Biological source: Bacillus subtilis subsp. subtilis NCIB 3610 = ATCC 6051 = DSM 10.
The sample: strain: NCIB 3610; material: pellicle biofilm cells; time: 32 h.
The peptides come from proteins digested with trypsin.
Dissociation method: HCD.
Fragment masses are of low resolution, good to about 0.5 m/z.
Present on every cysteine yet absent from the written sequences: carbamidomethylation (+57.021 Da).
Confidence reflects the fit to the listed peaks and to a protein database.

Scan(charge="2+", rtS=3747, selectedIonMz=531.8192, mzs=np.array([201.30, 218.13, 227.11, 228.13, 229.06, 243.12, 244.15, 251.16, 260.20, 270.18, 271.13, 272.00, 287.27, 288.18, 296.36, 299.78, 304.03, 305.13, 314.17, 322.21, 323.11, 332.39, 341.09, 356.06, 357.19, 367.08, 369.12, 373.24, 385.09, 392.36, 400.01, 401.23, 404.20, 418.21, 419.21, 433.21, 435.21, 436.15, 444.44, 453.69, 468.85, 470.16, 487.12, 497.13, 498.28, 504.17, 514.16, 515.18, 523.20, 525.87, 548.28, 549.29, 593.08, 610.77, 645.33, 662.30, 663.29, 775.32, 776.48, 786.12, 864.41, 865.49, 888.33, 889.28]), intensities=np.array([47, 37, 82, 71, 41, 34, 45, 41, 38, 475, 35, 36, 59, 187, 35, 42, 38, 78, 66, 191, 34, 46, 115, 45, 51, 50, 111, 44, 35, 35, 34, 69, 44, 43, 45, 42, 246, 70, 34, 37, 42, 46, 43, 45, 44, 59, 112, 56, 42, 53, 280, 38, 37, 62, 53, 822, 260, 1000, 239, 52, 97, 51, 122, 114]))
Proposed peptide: SSILNLLFR
Match probability: 0.99
Elemental formula: C49H83N13O13 | Calculated monoisotopic mass: 1061.6233 Da | Precursor mass error: +0.5 ppm | Bonds covered: 5 of 8 | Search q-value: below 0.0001 | From protein: Probable multidrug resistance ABC transporter ATP-binding/permease protein YheH (yheH, O07549) | Residues: 470-478 | Taxon: Bacillus subtilis | Measured neutral mass: 1061.624 Da
Fragment assignments:
775.32 → y6
662.30 → y5
270.18 → b3-18
548.28 → y4
663.29 → y5+i
435.21 → y3
776.48 → y6+i
322.21 → y2
288.18 → b3
888.33 → b8 or y7
305.13 → y2-17
436.15 → y3+i
401.23 → b4
645.33 → y5-17
497.13 → b5-18
418.21 → y3-17
549.29 → y4+i
260.20 → a3